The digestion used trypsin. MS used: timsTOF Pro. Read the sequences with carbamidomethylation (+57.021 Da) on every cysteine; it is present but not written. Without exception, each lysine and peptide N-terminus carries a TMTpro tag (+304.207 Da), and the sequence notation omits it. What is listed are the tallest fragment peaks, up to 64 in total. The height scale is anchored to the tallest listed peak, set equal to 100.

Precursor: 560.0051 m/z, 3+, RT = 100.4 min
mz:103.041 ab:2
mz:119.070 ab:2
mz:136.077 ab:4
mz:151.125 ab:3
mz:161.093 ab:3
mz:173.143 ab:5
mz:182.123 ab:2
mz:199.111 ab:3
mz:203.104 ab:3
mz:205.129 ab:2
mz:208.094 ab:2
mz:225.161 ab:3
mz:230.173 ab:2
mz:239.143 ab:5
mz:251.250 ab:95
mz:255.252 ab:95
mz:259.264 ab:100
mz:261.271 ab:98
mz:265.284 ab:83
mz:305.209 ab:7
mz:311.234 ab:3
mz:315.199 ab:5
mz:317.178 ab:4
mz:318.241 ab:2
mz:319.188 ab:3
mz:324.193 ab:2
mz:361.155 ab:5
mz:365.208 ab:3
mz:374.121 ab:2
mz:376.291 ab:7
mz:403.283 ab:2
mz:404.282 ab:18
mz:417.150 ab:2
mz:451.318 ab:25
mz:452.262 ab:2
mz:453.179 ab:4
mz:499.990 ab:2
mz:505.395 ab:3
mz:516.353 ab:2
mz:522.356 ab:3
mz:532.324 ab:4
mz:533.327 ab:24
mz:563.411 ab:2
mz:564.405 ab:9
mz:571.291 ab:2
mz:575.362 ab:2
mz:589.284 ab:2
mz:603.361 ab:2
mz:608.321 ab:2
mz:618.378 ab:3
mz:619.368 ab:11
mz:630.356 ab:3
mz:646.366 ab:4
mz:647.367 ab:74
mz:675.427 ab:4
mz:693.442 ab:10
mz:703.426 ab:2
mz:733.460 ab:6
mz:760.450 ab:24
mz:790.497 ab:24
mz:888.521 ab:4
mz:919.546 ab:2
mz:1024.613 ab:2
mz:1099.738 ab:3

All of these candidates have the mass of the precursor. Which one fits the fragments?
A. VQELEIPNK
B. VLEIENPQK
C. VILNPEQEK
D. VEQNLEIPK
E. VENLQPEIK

Answer: E, VENLQPEIK. Matched b and y ions per candidate: 2 for A, 3 for B, 2 for C, 5 for D and 9 for E.

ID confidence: 0.99
Interpreted peaks:
b3 647.367
y1 451.318
b4 760.450
b2 533.327
y4 790.497
b1 404.282
a3 619.368
y3 693.442
y2 564.405
a1 376.291
b5 888.521
y3-H2O 675.427